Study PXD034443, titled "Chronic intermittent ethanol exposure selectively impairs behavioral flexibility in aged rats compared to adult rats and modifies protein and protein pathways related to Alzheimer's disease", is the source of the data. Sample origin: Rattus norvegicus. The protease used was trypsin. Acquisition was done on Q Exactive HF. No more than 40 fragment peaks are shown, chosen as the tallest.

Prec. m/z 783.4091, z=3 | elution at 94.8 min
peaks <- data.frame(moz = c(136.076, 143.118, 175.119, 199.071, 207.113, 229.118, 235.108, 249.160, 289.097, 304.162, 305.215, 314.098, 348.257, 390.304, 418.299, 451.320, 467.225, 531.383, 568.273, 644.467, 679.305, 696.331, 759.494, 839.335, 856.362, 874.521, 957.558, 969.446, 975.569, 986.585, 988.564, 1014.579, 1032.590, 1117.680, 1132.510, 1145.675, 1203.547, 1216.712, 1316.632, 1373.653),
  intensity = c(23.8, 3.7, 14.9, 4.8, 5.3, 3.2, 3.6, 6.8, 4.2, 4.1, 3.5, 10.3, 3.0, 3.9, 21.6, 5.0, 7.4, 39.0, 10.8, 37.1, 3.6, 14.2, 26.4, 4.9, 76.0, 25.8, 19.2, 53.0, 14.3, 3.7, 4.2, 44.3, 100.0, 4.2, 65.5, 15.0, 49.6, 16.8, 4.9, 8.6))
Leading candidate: [+304.2071]-ILLDDTGLAYIC[+57.0215]QTYER
Confidence in the match: 99%
Modifications: a TMTpro tag on the N-terminus and carbamidomethylation on C12 | Explained intensity: 95% | Protein match: CCR4-NOT transcription complex subunit 9 (Cnot9, Q5PQL2) | Measured neutral mass: 2347.205 Da | Order not fixed by the main ion series: none
What each peak is:
- y1+, 175.119
- y2+, 304.162
- y3+, 467.225
- y4+, 568.273
- y5+, 696.331
- y6+, 856.362
- y7+, 969.446
- y8+, 1132.510
- y9+, 1203.547
- y10+, 1316.632
- y11+, 1373.653
- b1+, 418.299
- b2+, 531.383
- b3+, 644.467
- b4+, 759.494
- b5+, 874.521
- b6+, 975.569
- b7+, 1032.590
- b8+, 1145.675
- b9+, 1216.712
- y5-NH3+, 679.305
- y6-NH3+, 839.335
- b6-H2O+, 957.558
- b7-H2O+, 1014.579
- a1+, 390.304
- a8+, 1117.680
- int AY-CO, 207.113
- int LD, 229.118
- int AY, 235.108
- int C[+57.0215]Q, 289.097
- imm Y, 136.076
- cleaved tag, 305.215